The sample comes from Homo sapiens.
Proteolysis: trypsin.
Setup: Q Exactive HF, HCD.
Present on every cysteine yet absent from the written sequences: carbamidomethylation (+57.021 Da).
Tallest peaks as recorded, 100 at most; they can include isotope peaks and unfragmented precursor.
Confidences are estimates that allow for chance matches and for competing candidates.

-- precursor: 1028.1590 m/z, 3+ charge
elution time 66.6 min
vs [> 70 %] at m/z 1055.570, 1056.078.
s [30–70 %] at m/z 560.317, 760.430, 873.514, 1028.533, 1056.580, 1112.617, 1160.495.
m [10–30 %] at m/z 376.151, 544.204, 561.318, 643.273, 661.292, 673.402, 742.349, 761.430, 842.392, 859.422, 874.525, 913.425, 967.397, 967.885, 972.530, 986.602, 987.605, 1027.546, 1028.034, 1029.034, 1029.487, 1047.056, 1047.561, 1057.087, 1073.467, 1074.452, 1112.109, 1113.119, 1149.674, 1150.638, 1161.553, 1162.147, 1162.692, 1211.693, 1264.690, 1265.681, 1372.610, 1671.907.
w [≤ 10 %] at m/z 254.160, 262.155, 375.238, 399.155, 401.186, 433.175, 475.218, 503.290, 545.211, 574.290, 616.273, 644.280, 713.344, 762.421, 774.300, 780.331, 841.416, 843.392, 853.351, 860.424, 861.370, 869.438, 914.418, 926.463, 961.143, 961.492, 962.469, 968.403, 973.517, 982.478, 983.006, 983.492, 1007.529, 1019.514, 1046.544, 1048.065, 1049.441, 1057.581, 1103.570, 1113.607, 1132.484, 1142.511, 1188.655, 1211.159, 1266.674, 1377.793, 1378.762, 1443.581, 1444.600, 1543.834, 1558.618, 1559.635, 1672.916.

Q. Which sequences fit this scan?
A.
* RPGCELEACSPDADM(ox)LDYLLSLGQISR 99%

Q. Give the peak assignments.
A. 254.160 b2, 262.155 y2, 375.238 y3, 399.155 internal PDAD, 503.290 y4, 560.317 y5, 561.318 y5 13C, 673.402 y6, 713.344 b6, 760.430 y7, 761.430 y7 13C, 842.392 b7, 843.392 b7 13C, 853.351 b15²⁺, 873.514 y8, 874.525 y8 13C, 913.425 b8, 967.397 b17²⁺, 986.602 y9, 987.605 y9 13C, 1073.467 b9, 1149.674 y10, 1160.495 b10, 1264.690 y11, 1377.793 y12, 1443.581 b13, 1558.618 b14, 1559.635 b14 13C

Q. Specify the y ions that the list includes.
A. y2, y3, y4, y5, y6, y7, y8, y9, y10, y11 and y12.

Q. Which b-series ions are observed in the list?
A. b2, b6, b7, b8, b9, b10, b13, b14, b15 and b17.